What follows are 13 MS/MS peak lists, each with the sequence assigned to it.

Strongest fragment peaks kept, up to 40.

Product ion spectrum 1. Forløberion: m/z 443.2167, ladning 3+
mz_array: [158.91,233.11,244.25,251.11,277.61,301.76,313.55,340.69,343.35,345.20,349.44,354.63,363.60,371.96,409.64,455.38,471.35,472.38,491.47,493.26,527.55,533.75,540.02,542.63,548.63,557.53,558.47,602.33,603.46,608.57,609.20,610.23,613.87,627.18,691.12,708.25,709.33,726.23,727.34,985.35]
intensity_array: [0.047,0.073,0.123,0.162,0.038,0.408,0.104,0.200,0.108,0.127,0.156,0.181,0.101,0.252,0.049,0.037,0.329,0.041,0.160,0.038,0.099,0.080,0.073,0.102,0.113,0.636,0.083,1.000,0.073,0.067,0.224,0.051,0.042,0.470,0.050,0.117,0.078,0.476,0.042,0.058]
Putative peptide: FNYDSVMQVPK
Match confidence: very strong, 99%
Ion assignments:
- 602.33: y5
- 726.23: b6
- 627.18: b5
- 301.76: y5++
- 471.35: y4
- 609.20: b5-H2O
- 354.63: b6-H2O++
- 244.25: y2
- 708.25: b6-H2O
- 343.35: y3
- 542.63: b9++
- 363.60: b6++
- 533.75: y9++ or b9-H2O++
- 603.46: y5 13C
- 985.35: b8
- 727.34: b6 13C
- 472.38: y4 13C
- 493.26: b8++

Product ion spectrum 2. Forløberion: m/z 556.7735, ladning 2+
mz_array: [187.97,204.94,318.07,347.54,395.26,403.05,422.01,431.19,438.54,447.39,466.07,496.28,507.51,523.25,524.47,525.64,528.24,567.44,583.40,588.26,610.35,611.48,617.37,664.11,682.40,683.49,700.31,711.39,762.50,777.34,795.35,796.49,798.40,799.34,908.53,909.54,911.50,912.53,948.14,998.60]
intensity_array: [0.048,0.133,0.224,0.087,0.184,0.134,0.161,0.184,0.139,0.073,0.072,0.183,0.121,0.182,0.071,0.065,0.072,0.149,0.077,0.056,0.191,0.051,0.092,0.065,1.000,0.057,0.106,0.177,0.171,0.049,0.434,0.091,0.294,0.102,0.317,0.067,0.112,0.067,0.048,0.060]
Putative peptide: GM(+15.99)LIDATYGR
Match confidence: very strong, 99%
Ion assignments:
- 682.40: y6
- 795.35: y7
- 908.53: y8
- 318.07: b3
- 395.26: y3
- 431.19: b4
- 496.28: y4
- 567.44: y5
- 204.94: b2
- 700.31: b7-H2O
- 617.37: b6
- 796.49: y7 13C
- 909.54: y8 13C
- 683.49: y6 13C
- 777.34: y7-H2O

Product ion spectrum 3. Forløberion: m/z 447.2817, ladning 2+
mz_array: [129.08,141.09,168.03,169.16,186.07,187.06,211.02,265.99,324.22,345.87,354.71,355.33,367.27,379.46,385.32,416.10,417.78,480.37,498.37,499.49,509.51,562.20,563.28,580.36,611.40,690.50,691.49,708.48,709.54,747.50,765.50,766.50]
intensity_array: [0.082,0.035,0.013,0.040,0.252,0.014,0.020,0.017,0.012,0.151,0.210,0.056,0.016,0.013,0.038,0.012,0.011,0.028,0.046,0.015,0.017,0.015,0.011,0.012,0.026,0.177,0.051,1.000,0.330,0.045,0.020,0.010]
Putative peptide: GKPIITHK
Match confidence: very strong, 99%
Ion assignments:
- 708.48: y6
- 709.54: y6 13C
- 186.07: b2
- 354.71: y6++
- 690.50: y6-H2O
- 345.87: y6-H2O++
- 129.08: y1-H2O
- 498.37: y4
- 747.50: b7
- 169.16: b2-NH3
- 385.32: y3
- 480.37: y4-H2O
- 611.40: y5
- 499.49: y4 13C

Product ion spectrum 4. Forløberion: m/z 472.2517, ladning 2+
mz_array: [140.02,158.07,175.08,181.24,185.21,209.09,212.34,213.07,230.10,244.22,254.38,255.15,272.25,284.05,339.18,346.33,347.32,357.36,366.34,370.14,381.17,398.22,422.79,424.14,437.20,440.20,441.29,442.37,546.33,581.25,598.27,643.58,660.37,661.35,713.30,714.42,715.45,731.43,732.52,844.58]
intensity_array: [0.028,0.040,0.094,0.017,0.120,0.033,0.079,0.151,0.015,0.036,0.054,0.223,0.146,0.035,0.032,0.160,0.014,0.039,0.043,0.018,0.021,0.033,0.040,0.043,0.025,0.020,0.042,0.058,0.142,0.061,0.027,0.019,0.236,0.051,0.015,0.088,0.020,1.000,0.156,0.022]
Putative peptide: VIANAEGNR
Match confidence: very strong, 99%
Ion assignments:
- 731.43: y7
- 660.37: y6
- 346.33: y3
- 732.52: y7 13C
- 213.07: b2
- 272.25: y2-NH3
- 546.33: y5
- 185.21: a2
- 175.08: y1
- 714.42: y7-NH3
- 581.25: b6-NH3
- 661.35: y6 13C
- 366.34: y7++
- 441.29: a5
- 422.79: y8++
- 158.07: y1-NH3
- 398.22: b4
- 598.27: b6
- 844.58: y8
- 381.17: b4-NH3
- 715.45: y7-NH3 13C
- 713.30: y7-H2O

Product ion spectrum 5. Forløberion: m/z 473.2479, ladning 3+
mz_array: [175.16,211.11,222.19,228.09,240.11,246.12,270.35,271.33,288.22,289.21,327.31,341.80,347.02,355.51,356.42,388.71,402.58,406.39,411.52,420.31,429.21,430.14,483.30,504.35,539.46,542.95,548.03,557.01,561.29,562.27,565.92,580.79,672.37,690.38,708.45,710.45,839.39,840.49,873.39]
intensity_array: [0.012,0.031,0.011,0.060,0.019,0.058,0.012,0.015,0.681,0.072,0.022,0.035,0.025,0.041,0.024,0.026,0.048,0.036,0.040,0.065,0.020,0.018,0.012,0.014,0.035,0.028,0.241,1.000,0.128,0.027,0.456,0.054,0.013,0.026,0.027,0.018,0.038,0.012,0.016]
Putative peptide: EKDKNLEGTDIR
Match confidence: very strong, 99%
Ion assignments:
- 557.01: b10-H2O++
- 288.22: y2
- 565.92: b10++
- 561.29: y5
- 420.31: b7-H2O++
- 580.79: y10++
- 839.39: b7-H2O
- 562.27: y5 13C
- 690.38: y6
- 429.21: b7++
- 840.49: b7-H2O 13C

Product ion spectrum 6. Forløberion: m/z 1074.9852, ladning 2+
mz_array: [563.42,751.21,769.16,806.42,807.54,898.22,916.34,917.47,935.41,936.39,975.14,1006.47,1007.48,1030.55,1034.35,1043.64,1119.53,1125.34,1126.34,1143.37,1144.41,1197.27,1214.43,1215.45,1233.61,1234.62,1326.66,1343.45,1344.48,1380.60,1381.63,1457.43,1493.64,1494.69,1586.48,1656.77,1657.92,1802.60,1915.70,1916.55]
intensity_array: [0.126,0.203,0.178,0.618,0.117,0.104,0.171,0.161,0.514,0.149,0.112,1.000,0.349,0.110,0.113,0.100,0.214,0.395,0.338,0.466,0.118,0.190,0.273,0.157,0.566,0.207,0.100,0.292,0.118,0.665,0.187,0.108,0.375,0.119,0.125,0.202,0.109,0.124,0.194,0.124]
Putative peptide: EAYEYIM(+15.99)NLAENETDLSK
Match confidence: very strong, 99%
Ion assignments:
- 1006.47: y9
- 1380.60: y12
- 806.42: y7
- 1233.61: y11
- 935.41: y8
- 1143.37: b9
- 1493.64: y13
- 1007.48: y9 13C
- 1343.45: b11
- 1214.43: b10
- 1119.53: y10
- 1234.62: y11 13C
- 751.21: b6-H2O
- 1656.77: y14
- 1915.70: b16
- 1381.63: y12 13C
- 916.34: b7
- 1215.45: b10 13C
- 936.39: y8 13C
- 563.42: y5
- 1916.55: b16 13C
- 1802.60: b15
- 1494.69: y13 13C
- 1144.41: b9 13C
- 1344.48: b11 13C
- 807.54: y7 13C
- 975.14: y16++
- 1030.55: b8
- 1657.92: y14 13C
- 898.22: b7-H2O

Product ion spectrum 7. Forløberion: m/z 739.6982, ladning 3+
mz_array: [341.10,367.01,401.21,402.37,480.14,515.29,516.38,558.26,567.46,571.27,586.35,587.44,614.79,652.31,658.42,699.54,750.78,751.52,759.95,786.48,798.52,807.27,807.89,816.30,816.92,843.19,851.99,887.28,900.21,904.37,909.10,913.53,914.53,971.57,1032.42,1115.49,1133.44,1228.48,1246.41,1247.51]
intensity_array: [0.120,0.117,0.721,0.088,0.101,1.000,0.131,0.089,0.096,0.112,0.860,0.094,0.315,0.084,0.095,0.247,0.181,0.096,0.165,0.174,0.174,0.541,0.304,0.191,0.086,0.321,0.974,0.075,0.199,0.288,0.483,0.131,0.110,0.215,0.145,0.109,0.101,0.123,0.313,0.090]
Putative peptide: QAEAEEFVQTLGQSLANPER
Match confidence: very strong, 99%
Ion assignments:
- 515.29: y4
- 851.99: b16++
- 586.35: y5
- 401.21: y3
- 909.10: b17++
- 843.19: b16-H2O++
- 614.79: b11-H2O++
- 904.37: b8
- 699.54: y6
- 971.57: y9
- 900.21: b17-H2O++
- 816.30: b15++
- 786.48: y7
- 759.95: b14++
- 1032.42: b9
- 516.38: y4 13C
- 914.53: y8
- 1115.49: b10-H2O
- 1133.44: b10
- 567.46: b10++
- 658.42: b6
- 587.44: y5 13C
- 558.26: b10-H2O++
- 402.37: y3 13C
- 652.31: b12++
- 887.28: b8-NH3

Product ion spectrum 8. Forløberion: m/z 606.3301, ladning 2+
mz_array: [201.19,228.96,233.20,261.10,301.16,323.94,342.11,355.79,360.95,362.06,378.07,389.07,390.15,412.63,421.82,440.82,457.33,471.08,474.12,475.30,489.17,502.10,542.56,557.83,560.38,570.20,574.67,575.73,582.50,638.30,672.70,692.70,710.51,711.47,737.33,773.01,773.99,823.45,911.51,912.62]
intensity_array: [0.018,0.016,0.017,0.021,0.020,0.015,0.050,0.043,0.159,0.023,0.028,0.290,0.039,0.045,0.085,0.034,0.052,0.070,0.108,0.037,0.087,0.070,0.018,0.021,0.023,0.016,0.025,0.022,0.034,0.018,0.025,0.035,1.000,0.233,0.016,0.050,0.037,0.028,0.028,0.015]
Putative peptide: (-17.03)-QGGYIPGVRPGK
Match confidence: strong, 90%
Ion assignments:
- 710.51: y7
- 389.07: b4
- 711.47: y7 13C
- 360.95: a4
- 474.12: a5
- 502.10: b5
- 457.33: y4
- 355.79: y7++
- 390.15: b4 13C
- 911.51: b9
- 823.45: y8
- 301.16: y3
- 638.30: b7-H2O
- 737.33: b8-H2O
- 912.62: b9 13C

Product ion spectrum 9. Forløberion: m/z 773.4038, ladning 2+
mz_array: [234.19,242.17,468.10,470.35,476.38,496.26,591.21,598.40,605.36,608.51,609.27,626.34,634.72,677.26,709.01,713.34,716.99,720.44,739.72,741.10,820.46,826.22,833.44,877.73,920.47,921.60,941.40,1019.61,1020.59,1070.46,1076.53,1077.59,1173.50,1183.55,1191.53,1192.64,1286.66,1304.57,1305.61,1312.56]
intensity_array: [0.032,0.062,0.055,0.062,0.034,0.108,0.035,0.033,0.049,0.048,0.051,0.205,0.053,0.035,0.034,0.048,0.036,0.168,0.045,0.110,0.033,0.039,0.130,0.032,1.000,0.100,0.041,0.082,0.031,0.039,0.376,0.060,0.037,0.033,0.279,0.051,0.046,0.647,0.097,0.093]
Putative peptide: LQLDGVSLDELESK
Match confidence: very strong, 99%
Ion assignments:
- 920.47: y8
- 1304.57: y12
- 1076.53: y10
- 1191.53: y11
- 626.34: b6
- 720.44: y6
- 833.44: y7
- 921.60: y8 13C
- 1305.61: y12 13C
- 1312.56: b12
- 1019.61: y9
- 470.35: b4
- 242.17: b2
- 1077.59: y10 13C
- 609.27: b6-NH3
- 1192.64: y11 13C
- 605.36: y5
- 608.51: b6-H2O
- 713.34: b7
- 1286.66: y12-H2O
- 941.40: b9
- 1070.46: b10
- 1173.50: y11-H2O
- 716.99: y13++
- 476.38: y4
- 598.40: a6
- 1183.55: b11
- 234.19: y2
- 1020.59: y9 13C

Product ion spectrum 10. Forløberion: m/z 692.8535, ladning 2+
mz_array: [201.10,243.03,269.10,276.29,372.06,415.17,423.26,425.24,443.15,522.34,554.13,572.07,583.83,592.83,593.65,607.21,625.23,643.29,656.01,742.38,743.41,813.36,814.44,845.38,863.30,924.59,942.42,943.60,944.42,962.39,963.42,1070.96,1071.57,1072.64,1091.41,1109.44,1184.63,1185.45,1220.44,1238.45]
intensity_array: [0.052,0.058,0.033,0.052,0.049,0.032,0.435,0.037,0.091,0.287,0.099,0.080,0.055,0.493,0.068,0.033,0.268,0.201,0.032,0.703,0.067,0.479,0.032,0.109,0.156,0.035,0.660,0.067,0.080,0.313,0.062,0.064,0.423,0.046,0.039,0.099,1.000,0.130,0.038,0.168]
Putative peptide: TVLEEAGYVFEK
Match confidence: very strong, 99%
Ion assignments:
- 1184.63: y10
- 742.38: y6
- 942.42: y8
- 592.83: y10++
- 813.36: y7
- 423.26: y3
- 1071.57: y9
- 962.39: b9
- 522.34: y4
- 625.23: b6-H2O
- 643.29: b6
- 1238.45: b11
- 863.30: b8
- 1185.45: y10 13C
- 845.38: b8-H2O
- 1109.44: b10
- 554.13: b5-H2O
- 443.15: b4
- 572.07: b5
- 944.42: b9-H2O
- 943.60: y8 13C
- 743.41: y6 13C
- 963.42: b9 13C
- 583.83: y10-H2O++
- 201.10: b2
- 276.29: y2
- 1072.64: y9 13C
- 1091.41: b10-H2O
- 1220.44: b11-H2O
- 425.24: b4-H2O
- 924.59: y8-H2O
- 814.44: y7 13C
- 415.17: a4

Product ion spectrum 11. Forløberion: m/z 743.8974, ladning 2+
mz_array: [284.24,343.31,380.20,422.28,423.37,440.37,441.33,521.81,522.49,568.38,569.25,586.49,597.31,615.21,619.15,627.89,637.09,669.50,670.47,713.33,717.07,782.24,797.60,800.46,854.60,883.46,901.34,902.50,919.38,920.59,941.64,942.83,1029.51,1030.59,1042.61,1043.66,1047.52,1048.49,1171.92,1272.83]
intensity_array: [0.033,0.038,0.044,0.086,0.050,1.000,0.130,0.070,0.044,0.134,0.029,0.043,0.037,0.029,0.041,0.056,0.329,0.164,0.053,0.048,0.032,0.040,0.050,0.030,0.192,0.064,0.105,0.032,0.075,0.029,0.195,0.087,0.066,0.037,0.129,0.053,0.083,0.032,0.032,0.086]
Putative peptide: TLTETSGQTKPPAR
Match confidence: very strong, 99%
Ion assignments:
- 440.37: y4
- 637.09: y12++
- 941.64: y9
- 854.60: y8
- 669.50: y6
- 568.38: y5
- 441.33: y4 13C
- 1042.61: y10
- 942.83: y9 13C
- 422.28: y4-H2O
- 1272.83: y12
- 1047.52: b10
- 521.81: y10++
- 627.89: y12-H2O++
- 670.47: y6 13C
- 1043.66: y10 13C
- 797.60: y7
- 586.49: y11++
- 343.31: y3
- 1048.49: b10 13C
- 800.46: b8-H2O
- 569.25: y5 13C

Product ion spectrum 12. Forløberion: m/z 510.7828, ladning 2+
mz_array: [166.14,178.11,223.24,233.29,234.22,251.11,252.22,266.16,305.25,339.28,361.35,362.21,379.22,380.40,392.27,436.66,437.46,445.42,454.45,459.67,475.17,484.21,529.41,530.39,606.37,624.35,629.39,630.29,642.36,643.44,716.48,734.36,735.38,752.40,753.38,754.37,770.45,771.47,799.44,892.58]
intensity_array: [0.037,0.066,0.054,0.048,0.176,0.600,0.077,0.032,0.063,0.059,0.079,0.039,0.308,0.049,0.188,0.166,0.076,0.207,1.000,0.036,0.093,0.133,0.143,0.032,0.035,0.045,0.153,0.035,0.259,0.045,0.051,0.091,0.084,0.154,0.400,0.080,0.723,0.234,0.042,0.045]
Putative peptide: IHQLHSTGK
Match confidence: very strong, 99%
Ion assignments:
- 454.45: y8++
- 770.45: y7
- 251.11: b2
- 753.38: y7-NH3
- 379.22: b3
- 642.36: y6
- 771.47: y7 13C
- 445.42: y8-H2O++
- 392.27: y4
- 752.40: y7-H2O
- 629.39: b5
- 529.41: y5
- 754.37: y7-NH3 13C
- 361.35: b3-H2O
- 305.25: y3
- 223.24: a2
- 716.48: b6
- 380.40: b3 13C
- 233.29: b2-H2O
- 624.35: y6-H2O
- 643.44: y6 13C
- 799.44: b7-H2O
- 630.29: b5 13C
- 530.39: y5 13C

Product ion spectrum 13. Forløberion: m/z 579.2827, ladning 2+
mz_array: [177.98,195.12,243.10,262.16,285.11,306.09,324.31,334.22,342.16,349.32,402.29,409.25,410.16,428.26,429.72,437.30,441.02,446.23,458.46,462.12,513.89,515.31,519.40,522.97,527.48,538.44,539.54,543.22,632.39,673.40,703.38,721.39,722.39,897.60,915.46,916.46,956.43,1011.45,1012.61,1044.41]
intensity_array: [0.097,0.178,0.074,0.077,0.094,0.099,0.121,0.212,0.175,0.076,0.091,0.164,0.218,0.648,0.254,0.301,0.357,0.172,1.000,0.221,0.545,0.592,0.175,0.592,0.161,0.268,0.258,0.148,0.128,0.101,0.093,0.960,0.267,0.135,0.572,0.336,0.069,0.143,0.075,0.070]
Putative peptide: IEGHFPGASDK
Match confidence: very strong, 99%
Ion assignments:
- 458.46: y9++
- 721.39: y7
- 522.97: y10++
- 915.46: y9
- 916.46: y9 13C
- 437.30: b4
- 722.39: y7 13C
- 429.72: y8++
- 409.25: a4
- 1011.45: b10
- 703.38: y7-H2O
- 402.29: y4-H2O
- 262.16: y2
- 349.32: y3
- 1012.61: b10 13C
- 243.10: b2
- 1044.41: y10

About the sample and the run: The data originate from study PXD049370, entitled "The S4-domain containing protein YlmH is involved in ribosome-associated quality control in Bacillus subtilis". The analysed material came from Bacillus subtilis subsp. subtilis str. 168. The study looks for new ribosome rescue factors in Bacillus subtilis and identifies YlmH as a ribosome-associated quality control factor. Proteomics of anti-FLAG pull-downs (YlmH-FLAG, other tagged proteins and an untagged control) confirmed that YlmH co-purifies with 50S ribosomal subunit proteins. enzyme=trypsin. MS used: Q Exactive Plus. Low-resolution MS/MS; allow 0.5 m/z on fragment masses.